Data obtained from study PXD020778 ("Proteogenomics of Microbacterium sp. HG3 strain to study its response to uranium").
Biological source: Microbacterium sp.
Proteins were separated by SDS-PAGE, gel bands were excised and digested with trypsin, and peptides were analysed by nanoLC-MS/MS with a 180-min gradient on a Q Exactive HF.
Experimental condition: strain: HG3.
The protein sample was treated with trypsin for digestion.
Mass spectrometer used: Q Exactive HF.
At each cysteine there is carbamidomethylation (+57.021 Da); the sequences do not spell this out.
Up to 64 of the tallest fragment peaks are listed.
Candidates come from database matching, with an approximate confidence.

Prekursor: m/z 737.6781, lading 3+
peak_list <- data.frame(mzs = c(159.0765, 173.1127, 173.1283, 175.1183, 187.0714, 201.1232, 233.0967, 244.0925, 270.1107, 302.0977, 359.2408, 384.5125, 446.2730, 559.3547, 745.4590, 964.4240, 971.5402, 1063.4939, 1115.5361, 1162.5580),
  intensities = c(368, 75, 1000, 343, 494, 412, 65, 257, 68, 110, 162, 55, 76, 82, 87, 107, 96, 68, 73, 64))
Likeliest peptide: SLADEGMTMLVVTHEM(+15.99)GFAR
Certainty: fairly high
Calculated monoisotopic mass: 2210.0170 Da | Precursor mass error: -2.0 ppm | Intensity explained: 75% | Cleavages seen: 5 of 19 | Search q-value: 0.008 | From protein: Amino acid ABC transporter ATP-binding protein (NMQ05_03680, A0ACD4B802) | Order not fixed by the main ion series: S1-L2, A3-L10, T13-A19
Peak annotations:
159.0765  int(AD-CO)
173.1283  a(2)
175.1183  y(1)
187.0714  int(AD)
201.1232  b(2)
233.0967  int(MT)
302.0977  int(DEG)
964.4240  y(8)
1063.4939  y(9)
1162.5580  y(10)